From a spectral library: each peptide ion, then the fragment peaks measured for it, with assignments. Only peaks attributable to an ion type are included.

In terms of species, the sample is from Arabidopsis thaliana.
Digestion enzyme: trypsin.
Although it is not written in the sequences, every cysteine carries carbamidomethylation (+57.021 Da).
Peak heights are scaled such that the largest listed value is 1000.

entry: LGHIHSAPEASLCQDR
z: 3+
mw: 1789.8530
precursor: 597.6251
peak_mz: [173.127, 175.118, 199.107, 201.123, 227.102, 251.148, 289.621, 290.145, 296.133, 298.138, 308.170, 323.176, 346.163, 349.688, 358.694, 401.177, 407.221, 418.203, 421.253, 462.735, 471.741, 507.259, 529.239, 530.316, 538.244, 541.769, 550.779, 558.312, 561.204, 578.232, 591.620, 591.941, 627.330, 645.344, 688.385, 691.316, 698.369, 716.380, 778.348, 849.384, 942.475, 960.412, 978.427, 1013.511, 1075.479, 1082.534, 1100.534]
intensity: [97, 219, 151, 52, 295, 49, 74, 58, 60, 212, 238, 141, 100, 146, 172, 54, 67, 178, 87, 53, 371, 180, 144, 67, 519, 232, 81, 111, 74, 1000, 63, 89, 104, 136, 131, 506, 362, 643, 811, 699, 120, 114, 321, 87, 302, 107, 77]
assignment: ["internal-SL-CO", "y1", "internal-PE-CO", "internal-SL", "internal-PE", "internal-HI", "y4^2", "y2", "internal-HSA", "internal-APE", "b3", "b6^2", "y5^2", "b7-H2O^2", "b7^2", "y3-NH3", "b8^2", "y3", "b4", "b9-H2O^2", "b9^2", "b10^2", "y9-H2O^2", "a5", "y9^2", "b11-H2O^2", "b11^2", "b5", "y4-NH3", "y4", "precursor-H2O^3", "precursor-NH3^3", "b6-H2O", "b6", "a7", "y5", "b7-H2O", "b7", "y6", "y7", "b9", "y8-H2O", "y8", "b10", "y9", "b11-H2O", "b11"]
Conf.: near certain, 99%

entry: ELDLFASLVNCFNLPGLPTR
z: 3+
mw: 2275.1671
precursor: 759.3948
peak_mz: [155.081, 159.076, 175.118, 201.123, 215.139, 225.123, 229.119, 243.133, 268.166, 275.080, 320.692, 340.149, 356.192, 358.161, 373.219, 422.149, 443.252, 447.223, 453.231, 471.247, 486.305, 536.193, 543.320, 590.320, 600.298, 618.310, 623.342, 640.377, 689.357, 753.459, 776.382, 850.482, 867.501, 871.460, 988.536, 1014.574, 1174.601, 1288.659, 1387.721]
intensity: [46, 26, 91, 59, 82, 59, 34, 43, 32, 35, 169, 114, 63, 108, 220, 70, 37, 26, 58, 36, 59, 39, 86, 26, 60, 30, 30, 1000, 37, 96, 39, 31, 161, 39, 48, 113, 60, 69, 29]
assignment: ["internal-PG", "internal-AS", "y1", "internal-SL", "a2", "b2-H2O", "internal-LD", "b2", "internal-LPG", "internal-NC", "y6^2", "b3-H2O", "y3-NH3", "b3", "y3", "internal-NCF", "a4", "internal-DLFA", "b4-H2O", "b4", "y4", "internal-NCFN", "y5", "a5", "b5-H2O", "b5", "y6-NH3", "y6", "b6", "y7", "b7", "y8-NH3", "y8", "b8-H2O", "b9", "y9", "y10", "y11", "y12"]
Conf.: near certain, 99%